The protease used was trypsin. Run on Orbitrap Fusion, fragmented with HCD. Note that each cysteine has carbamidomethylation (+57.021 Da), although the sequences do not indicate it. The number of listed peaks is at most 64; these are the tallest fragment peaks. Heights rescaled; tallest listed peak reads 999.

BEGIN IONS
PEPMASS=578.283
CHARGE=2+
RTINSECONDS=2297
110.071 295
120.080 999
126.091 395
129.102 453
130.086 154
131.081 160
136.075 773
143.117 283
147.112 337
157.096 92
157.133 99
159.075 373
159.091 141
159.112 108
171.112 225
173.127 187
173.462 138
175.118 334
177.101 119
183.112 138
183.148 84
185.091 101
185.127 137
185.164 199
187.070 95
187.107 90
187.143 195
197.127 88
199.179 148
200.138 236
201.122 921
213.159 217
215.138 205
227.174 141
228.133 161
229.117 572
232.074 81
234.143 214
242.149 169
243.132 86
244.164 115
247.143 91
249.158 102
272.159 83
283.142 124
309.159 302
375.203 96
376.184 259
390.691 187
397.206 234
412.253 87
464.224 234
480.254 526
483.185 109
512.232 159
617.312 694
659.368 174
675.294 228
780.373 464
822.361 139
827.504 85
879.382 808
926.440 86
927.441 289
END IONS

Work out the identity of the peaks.
110.071 [imm(H)], 120.080 [imm(F)], 131.081 [int(GT-CO)], 136.075 [imm(Y)], 159.075 [int(GT)], 175.118 [y1], 201.122 [a2], 229.117 [b2], 309.159 [y5++], 376.184 [b3], 390.691 [y6++], 464.224 [y7++], 480.254 [y4], 617.312 [y5], 780.373 [y6], 927.441 [y7]

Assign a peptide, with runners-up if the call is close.
DLFYHGTFR
Confidence in the match: very strong
Not ruled out: -

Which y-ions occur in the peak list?
y1, y4, y5, y6 and y7.